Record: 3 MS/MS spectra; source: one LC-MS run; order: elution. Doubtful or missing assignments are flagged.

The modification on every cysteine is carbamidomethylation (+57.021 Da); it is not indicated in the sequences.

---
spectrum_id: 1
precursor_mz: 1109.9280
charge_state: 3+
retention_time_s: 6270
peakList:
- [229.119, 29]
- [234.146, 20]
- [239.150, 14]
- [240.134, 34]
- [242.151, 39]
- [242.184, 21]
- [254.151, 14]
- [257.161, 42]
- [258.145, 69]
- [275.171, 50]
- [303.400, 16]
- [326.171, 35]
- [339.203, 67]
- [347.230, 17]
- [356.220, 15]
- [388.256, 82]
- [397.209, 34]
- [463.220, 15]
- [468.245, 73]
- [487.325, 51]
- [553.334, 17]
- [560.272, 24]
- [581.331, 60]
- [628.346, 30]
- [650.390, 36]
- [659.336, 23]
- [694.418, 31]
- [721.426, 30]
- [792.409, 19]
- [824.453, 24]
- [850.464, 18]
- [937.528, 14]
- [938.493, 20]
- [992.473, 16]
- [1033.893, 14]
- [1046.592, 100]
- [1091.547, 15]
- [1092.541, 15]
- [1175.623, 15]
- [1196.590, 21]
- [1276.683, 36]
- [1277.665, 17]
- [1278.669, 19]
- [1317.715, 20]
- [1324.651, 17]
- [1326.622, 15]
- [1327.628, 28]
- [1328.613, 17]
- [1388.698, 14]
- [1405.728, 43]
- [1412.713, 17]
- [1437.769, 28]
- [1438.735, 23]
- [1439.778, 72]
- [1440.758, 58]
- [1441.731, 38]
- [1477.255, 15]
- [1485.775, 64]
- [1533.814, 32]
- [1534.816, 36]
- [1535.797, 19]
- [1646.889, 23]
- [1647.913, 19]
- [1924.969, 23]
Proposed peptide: DIKPQLELIEDEEKLKETEPVEAYVLQK with an M+1 precursor [99%]
Intensity explained: 64% | Protein: Microtubule associated protein 1B (MAP1B, A0ABI7Y8G7) | Precursor neutral mass: 3326.762 Da (M+1 peak)
Peak assignments: 275.17 y2 +QK, 388.26 y3 +L, 487.33 y4 +V, 650.39 y5 +Y, 721.43 y6 +A, 850.46 y7 +E, 1046.59 y9 +PV, 1175.62 y10 +E, 1276.68 y11 +T, 1405.73 y12 +E, 1533.81 y13 +K, 1646.89 y14 +L, 1485.78 y25(2+), 229.12 b2 +DI, 824.45 b7, 937.53 b8 +L, 257.16 y2-H2O, 258.15 y2-NH3, 1388.70 y12-NH3, 1477.26 y25-NH3(2+), 339.20 b3-H2O, 581.33 b10-H2O(2+), 1277.67 b11-NH3, 242.15 int QL, 326.17 int EPV, 356.22 int LEL, 397.21 int PVEA, 463.22 int VEAY, 468.25 int PQLE, 560.27 int PVEAY, 694.42 int PQLELI, 1278.67 b11-NH3 iso1, 1534.82 y13 iso1

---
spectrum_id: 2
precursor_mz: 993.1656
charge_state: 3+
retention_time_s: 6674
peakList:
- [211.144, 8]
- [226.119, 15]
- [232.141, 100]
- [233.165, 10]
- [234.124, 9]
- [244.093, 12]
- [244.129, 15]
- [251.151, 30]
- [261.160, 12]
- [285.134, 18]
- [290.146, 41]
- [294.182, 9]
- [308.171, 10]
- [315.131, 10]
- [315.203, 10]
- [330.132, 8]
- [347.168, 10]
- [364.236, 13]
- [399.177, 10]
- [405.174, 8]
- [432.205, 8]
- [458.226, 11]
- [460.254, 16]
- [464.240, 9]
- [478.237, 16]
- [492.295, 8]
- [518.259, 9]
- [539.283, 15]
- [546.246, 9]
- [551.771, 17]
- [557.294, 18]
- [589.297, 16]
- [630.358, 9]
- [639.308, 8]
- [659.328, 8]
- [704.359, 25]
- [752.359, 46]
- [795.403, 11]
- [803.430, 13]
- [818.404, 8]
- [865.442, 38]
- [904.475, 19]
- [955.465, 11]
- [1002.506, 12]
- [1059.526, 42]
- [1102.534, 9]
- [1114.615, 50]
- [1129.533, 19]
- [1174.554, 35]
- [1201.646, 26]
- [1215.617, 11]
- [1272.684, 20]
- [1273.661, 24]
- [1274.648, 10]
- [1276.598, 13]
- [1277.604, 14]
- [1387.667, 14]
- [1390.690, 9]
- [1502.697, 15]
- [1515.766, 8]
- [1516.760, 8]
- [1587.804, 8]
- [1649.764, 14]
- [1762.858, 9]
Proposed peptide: VDDKVNFHFILFN[+0.9840]NVDGHLYELDGR [85%]; or VDDKVNFHFILFNN[+0.9840]VDGHLYELDGR [10%]
Intensity explained: 57% | Protein: Ubiquitin carboxyl-terminal hydrolase (UCHL1, A0ABI7ZPN9) | Precursor neutral mass: 2976.475 Da
Peak assignments for the first candidate: 232.14 y2 +GR, 347.17 y3 +D, 460.25 y4 +L, 589.30 y5 +E, 752.36 y6 +Y, 865.44 y7 +L, 1002.51 y8 +H, 1059.53 y9 +G, 1174.55 y10 +D, 1387.67 y12 +NV, 1502.70 y13 +N[+0.9840], 1649.76 y14 +F, 1762.86 y15 +L, 330.13 b3 +VDD, 458.23 b4 +K, 557.29 b5 +V, 818.40 b7 +NF, 955.47 b8 +H, 478.24 b8(2+), 1102.53 b9 +F, 551.77 b9(2+), 1215.62 b10 +I, 539.28 b5-H2O, 233.17 int FI-CO, 244.13 int DK, 251.15 int HL, 261.16 int FI, 285.13 int FH, 308.17 int GHL, 399.18 int NFH, 432.21 int FHF, 546.25 int NFHF

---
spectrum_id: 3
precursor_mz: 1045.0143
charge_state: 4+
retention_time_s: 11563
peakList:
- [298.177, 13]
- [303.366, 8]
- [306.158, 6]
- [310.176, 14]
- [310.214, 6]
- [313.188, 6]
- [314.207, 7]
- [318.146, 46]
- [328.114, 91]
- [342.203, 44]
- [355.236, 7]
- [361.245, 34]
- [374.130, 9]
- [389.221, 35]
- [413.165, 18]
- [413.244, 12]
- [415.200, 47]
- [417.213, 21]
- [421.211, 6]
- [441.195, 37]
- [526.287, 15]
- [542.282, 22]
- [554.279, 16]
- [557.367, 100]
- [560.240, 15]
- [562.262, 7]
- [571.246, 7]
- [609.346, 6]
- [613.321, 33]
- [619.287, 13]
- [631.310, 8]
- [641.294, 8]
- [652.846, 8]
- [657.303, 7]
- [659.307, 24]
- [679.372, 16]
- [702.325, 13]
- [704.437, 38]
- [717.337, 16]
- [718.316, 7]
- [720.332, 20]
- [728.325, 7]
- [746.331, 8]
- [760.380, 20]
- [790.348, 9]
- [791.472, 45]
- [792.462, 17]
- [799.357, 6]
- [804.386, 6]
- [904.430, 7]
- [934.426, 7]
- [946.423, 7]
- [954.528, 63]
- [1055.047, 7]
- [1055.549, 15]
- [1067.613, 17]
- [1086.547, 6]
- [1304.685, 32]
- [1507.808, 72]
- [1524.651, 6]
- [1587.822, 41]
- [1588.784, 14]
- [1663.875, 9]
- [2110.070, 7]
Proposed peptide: DIWFGTPEGEFVSMGIISDGNPYGVPDDLLYSFPVTIK with an M+1 precursor [70%]; or DIWFGTPEGEFVSMGIISDGN[+0.9840]PYGVPDDLLYSFPVTIK [15%]
Protein: Malate dehydrogenase, cytoplasmic (MDH1, Q7YRU4) | Precursor neutral mass: 4176.028 Da (M+1 peak)
Peak assignments for the first candidate: 361.25 y3 +TIK, 557.37 y5 +PV, 704.44 y6 +F, 791.47 y7 +S, 954.53 y8 +Y, 1067.61 y9 +L, 1507.81 y13, 1663.88 y15 +GV, 415.20 b3 +DIW, 562.26 b4 +F, 619.29 b5 +G, 720.33 b6 +T, 946.42 b8 +PE, 702.33 b6-H2O, 298.18 int PVT, 314.21 int IIS, 318.15 int VSM, 328.11 int PDD, 342.20 int DLL, 374.13 int SDGN, 413.17 int PEGE, 417.21 int PYGV, 441.20 int PDDL, 554.28 int PDDLL, 659.31 int PEGEFV

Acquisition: Sample origin: Felis catus. Tissue homogenized in 8 M urea, reduced (TCEP), alkylated (iodoacetamide), trypsin digested, C18 cleaned; nanoLC DDA on Q Exactive HF, mostly 4 h gradients, three replicate runs per tissue. The protease used was trypsin. For these measurements the instrument was Q Exactive HF and fragmentation was done by HCD.